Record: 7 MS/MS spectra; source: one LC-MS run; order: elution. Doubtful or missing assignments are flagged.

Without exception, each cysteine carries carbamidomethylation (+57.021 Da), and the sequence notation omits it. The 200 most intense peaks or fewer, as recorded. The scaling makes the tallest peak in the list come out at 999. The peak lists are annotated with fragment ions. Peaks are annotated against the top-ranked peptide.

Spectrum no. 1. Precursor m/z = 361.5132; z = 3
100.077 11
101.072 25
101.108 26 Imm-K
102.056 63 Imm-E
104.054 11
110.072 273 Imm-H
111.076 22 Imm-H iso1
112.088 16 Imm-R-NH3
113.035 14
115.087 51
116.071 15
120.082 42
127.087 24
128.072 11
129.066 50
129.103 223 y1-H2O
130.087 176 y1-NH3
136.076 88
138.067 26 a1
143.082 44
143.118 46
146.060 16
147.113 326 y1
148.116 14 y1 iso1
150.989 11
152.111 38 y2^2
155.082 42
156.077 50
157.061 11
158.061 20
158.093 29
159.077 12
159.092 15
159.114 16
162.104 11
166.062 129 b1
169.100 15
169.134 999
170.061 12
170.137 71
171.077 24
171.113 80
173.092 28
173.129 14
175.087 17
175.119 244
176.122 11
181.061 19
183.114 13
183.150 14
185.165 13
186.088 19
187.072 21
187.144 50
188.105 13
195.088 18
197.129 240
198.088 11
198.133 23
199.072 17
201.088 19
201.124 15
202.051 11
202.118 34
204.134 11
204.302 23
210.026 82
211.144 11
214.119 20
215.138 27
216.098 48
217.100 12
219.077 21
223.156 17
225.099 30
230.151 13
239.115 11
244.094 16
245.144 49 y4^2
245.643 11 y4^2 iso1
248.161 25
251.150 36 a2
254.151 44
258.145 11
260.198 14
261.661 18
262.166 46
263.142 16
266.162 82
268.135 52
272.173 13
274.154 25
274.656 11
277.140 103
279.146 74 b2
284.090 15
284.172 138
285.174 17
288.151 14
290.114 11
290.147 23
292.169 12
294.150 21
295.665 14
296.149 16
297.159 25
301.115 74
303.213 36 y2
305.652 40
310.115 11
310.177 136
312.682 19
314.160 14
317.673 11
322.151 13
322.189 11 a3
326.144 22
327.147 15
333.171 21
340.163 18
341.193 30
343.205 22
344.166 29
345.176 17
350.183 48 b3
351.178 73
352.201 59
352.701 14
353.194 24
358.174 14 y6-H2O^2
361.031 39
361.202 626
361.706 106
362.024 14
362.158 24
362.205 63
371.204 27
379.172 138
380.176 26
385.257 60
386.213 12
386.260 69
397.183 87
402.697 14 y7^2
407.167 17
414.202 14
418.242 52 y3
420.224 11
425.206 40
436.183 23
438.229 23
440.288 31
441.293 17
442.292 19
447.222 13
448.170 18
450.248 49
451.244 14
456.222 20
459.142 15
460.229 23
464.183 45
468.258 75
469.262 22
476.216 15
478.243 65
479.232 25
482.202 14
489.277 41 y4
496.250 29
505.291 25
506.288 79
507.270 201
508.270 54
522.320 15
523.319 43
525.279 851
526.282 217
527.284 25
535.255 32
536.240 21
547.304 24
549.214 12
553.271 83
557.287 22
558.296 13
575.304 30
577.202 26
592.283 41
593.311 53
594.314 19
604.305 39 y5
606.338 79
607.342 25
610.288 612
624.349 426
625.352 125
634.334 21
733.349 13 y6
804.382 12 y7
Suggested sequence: (fo)-HIAEDADRK
Assignment confidence: fair, 70%
Runners-up: none

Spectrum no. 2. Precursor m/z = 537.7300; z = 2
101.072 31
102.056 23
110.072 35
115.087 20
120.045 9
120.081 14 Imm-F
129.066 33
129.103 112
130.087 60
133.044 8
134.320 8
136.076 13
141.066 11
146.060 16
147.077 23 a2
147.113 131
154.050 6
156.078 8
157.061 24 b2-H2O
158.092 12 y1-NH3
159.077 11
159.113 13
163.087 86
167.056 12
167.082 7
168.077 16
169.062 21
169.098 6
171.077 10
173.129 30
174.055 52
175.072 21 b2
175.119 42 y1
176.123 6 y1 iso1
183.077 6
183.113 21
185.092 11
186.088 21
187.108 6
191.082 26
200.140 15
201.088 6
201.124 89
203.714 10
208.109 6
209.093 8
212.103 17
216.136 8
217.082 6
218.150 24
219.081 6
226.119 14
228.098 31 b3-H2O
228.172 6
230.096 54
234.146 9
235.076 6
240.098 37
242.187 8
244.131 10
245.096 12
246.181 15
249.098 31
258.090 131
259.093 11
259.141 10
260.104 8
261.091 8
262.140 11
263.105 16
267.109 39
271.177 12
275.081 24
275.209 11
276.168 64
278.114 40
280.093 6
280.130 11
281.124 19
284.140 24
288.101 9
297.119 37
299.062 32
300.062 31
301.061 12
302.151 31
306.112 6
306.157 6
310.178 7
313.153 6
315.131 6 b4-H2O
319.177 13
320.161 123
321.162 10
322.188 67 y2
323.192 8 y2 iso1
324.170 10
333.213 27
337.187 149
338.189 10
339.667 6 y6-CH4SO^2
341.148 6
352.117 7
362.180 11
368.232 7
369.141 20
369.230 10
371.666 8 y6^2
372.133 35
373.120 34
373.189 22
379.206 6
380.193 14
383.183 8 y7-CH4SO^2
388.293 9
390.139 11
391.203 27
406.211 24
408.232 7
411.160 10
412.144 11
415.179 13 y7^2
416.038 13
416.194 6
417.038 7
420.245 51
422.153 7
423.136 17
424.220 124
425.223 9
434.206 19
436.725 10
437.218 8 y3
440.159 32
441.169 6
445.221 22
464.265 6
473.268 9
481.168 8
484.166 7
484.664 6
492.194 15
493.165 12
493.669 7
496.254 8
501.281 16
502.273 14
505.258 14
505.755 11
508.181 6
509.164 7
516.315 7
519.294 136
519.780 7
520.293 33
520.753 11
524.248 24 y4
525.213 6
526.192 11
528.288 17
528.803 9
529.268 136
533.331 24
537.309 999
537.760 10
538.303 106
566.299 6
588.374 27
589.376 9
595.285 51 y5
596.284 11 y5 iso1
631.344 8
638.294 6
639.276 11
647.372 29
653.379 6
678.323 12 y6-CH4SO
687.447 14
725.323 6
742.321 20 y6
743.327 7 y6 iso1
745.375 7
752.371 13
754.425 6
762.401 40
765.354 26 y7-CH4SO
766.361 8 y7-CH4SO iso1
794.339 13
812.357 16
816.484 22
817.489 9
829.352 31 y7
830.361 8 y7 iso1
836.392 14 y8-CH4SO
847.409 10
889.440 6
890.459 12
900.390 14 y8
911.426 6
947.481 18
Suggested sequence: SSASM(ox)ASDFR
Assignment confidence: good, 90%
Runners-up: none
Cleavages seen: 8 of 9
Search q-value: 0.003
Cleavage: one end was not made by the enzyme

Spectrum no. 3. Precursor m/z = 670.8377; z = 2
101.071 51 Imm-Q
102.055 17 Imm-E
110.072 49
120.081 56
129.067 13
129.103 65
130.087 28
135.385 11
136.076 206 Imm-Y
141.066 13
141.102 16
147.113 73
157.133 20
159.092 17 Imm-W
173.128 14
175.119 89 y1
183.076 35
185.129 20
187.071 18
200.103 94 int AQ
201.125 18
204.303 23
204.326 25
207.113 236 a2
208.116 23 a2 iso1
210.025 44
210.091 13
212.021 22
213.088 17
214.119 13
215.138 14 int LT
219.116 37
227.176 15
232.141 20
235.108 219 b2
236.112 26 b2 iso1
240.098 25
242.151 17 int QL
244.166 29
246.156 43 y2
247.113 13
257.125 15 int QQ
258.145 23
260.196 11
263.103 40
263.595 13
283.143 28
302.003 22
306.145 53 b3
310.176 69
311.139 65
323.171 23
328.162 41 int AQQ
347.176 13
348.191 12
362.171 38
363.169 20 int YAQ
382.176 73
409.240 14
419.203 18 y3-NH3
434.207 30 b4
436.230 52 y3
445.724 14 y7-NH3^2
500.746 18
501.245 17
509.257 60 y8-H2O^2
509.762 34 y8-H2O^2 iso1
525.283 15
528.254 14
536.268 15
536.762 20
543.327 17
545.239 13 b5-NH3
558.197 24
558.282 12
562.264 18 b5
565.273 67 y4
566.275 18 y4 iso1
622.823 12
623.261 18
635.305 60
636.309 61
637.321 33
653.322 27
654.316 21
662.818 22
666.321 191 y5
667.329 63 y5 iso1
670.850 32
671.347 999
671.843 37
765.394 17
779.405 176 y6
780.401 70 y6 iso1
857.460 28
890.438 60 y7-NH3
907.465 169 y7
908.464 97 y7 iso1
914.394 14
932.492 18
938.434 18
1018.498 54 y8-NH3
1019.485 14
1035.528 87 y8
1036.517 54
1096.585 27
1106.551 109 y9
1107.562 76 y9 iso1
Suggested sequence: AYAQQLTEW(kyn)AR
Assignment confidence: good, 90%
Runners-up: none
Cleavages seen: 9 of 10
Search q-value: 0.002

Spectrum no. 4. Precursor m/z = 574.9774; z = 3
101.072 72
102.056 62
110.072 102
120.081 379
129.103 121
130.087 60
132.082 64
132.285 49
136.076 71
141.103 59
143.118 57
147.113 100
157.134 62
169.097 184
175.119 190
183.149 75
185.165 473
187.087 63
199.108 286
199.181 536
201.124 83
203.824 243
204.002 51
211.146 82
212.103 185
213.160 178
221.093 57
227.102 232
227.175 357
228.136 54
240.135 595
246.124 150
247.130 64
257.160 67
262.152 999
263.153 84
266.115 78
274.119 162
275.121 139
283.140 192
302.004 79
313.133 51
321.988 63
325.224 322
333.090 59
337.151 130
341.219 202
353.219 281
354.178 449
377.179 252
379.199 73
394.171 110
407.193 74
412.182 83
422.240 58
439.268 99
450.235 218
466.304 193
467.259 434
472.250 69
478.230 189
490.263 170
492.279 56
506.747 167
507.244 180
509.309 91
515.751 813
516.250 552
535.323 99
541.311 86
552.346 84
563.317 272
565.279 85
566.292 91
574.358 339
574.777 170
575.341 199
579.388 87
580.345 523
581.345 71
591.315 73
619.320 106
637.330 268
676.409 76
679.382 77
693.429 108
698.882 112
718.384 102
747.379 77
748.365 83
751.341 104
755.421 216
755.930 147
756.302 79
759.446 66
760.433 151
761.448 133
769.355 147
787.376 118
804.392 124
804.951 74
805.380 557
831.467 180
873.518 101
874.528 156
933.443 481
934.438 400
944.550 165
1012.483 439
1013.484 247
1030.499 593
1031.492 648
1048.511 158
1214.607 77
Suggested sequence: no confident match

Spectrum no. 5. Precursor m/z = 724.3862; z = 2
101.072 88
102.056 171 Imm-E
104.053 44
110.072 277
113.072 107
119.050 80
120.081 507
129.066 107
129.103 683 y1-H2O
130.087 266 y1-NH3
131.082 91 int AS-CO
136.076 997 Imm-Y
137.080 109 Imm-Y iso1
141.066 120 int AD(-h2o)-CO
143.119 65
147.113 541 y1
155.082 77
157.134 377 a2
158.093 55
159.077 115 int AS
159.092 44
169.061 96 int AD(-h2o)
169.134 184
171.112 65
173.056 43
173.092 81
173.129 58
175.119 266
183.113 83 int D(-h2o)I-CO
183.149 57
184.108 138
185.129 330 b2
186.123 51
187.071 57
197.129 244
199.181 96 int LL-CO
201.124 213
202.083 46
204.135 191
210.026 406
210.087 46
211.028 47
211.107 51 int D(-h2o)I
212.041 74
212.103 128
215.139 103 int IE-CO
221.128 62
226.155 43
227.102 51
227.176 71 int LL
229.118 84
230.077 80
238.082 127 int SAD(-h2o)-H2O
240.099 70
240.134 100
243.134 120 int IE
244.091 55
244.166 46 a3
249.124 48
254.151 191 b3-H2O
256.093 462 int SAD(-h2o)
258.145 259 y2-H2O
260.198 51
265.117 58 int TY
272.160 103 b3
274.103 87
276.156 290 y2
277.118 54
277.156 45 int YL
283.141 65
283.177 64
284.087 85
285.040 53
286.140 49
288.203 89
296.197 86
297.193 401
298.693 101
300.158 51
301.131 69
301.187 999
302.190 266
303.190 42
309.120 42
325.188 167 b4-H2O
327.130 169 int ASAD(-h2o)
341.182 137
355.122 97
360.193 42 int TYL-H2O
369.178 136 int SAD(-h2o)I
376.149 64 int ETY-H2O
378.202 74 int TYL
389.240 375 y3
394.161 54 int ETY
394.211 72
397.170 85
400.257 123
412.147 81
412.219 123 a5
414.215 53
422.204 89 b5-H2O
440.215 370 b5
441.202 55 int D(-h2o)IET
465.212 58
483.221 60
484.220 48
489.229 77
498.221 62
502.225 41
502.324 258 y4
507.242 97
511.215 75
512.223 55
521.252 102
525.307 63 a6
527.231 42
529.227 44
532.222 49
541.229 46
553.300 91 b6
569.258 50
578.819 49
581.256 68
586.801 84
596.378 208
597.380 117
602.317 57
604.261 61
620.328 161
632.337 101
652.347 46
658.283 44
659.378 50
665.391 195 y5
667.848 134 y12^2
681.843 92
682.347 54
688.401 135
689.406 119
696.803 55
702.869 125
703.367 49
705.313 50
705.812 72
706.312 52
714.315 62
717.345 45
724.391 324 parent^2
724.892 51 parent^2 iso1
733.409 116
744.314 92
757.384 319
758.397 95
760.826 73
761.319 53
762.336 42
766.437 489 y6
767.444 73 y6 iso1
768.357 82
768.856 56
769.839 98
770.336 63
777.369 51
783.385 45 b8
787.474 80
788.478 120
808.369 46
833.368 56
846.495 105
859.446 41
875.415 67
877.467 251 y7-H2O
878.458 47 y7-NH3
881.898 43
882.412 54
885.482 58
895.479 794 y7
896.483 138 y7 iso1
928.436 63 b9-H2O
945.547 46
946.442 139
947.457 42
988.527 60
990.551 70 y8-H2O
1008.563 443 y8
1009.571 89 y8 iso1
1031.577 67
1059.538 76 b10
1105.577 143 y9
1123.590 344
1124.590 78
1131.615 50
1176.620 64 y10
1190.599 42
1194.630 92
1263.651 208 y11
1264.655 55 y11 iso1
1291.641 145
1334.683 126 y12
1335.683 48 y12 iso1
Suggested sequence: LASAD(-h2o)IETYLLEK
Assignment confidence: tentative, 50%
Runners-up: LAS(-h2o)ADIETYLLEK (tentative, 40%)
Same sequence; the site is what is uncertain.

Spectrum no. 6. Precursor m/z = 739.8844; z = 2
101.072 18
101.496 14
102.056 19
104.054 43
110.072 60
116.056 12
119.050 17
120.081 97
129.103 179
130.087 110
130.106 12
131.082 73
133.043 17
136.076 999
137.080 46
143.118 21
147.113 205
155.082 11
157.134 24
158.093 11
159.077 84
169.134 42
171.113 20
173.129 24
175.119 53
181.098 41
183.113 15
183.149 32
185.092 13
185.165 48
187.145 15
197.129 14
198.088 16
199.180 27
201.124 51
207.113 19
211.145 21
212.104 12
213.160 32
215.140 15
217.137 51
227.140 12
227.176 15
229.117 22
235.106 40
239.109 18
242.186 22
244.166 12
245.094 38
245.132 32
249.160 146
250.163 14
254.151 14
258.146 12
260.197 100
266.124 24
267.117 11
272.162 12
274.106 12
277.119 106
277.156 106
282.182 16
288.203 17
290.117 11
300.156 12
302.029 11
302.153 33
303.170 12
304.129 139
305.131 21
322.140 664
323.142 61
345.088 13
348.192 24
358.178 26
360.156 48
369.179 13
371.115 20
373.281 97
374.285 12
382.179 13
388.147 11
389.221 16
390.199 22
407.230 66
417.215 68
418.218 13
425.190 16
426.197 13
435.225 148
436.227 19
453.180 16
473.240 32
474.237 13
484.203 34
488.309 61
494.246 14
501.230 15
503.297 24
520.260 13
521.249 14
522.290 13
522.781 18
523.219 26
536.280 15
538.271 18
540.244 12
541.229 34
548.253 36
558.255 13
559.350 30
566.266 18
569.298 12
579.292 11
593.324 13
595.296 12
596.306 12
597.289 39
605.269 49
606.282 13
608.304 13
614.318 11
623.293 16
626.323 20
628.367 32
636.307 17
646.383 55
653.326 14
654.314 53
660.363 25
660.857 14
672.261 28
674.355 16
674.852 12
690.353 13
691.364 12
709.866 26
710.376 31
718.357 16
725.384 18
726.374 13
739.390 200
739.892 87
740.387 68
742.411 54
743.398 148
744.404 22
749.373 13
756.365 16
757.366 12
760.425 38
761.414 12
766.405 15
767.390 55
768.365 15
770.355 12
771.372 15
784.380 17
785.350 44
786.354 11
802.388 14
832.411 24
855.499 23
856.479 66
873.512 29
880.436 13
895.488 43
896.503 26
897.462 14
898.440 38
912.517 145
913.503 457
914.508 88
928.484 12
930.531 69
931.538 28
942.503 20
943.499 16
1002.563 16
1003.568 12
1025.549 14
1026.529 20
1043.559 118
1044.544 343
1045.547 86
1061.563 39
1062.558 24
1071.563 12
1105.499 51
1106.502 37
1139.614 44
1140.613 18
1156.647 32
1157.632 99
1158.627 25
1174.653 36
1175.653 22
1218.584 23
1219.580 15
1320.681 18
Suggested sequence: not identified

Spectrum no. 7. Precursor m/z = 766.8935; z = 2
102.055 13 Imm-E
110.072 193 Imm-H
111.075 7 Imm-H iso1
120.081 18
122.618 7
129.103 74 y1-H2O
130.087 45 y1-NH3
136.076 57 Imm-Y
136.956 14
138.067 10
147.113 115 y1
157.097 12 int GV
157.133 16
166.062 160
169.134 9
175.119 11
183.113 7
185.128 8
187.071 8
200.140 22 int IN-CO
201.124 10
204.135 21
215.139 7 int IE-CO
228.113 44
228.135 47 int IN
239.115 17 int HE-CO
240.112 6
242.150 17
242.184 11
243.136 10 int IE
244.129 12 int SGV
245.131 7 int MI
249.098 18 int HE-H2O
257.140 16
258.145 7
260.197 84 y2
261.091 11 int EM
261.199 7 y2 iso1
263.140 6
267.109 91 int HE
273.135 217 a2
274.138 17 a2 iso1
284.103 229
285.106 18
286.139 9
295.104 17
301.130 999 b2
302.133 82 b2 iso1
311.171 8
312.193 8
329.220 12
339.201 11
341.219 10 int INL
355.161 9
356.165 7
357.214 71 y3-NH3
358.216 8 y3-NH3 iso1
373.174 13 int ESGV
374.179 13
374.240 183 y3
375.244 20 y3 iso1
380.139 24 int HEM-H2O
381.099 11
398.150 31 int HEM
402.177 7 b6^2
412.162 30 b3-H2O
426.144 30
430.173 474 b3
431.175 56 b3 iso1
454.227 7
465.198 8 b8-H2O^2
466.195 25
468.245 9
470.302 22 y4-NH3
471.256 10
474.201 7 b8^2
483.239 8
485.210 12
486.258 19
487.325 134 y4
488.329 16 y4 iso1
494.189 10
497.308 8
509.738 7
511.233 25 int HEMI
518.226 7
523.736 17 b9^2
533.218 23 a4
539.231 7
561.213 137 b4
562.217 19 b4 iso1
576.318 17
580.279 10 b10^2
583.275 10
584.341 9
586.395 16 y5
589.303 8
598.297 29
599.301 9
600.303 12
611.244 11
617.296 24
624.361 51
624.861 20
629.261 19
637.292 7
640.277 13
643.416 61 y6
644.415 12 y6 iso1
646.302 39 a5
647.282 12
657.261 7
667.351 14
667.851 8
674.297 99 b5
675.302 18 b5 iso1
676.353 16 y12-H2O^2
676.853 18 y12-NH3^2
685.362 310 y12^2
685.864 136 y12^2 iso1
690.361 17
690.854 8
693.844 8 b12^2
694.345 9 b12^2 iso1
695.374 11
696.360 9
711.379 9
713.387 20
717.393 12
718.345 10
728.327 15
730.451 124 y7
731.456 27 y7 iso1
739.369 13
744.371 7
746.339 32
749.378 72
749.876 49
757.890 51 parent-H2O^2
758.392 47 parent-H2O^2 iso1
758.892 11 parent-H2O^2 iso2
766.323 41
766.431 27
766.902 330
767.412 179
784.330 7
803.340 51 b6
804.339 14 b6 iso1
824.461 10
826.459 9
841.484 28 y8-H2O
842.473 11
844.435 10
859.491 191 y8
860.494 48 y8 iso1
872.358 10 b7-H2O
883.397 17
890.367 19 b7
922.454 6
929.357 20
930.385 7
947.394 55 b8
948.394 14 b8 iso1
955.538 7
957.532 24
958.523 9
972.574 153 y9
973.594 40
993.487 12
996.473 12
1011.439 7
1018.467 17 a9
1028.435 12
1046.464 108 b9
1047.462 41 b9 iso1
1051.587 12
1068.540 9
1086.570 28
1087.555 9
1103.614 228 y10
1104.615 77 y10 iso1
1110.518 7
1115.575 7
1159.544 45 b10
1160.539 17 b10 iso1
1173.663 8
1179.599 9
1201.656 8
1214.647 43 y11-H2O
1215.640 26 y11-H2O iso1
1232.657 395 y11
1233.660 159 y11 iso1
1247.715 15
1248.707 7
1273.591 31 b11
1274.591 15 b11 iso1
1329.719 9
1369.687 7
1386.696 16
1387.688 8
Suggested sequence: YHEMIESGVINLK
Assignment confidence: firm, 99%
Runners-up: none
Cleavages seen: 12 of 12
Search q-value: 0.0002
Cleavage: one end was not made by the enzyme

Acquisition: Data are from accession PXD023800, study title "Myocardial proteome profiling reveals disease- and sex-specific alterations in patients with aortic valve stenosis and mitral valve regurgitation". The sample comes from Homo sapiens. Recorded for this sample: run type: pooled QC; method: Q Exactive HF-X, label-free data-dependent acquisition, unfractionated. The proteins underwent trypsin digestion. Spectra were acquired by HCD fragmentation.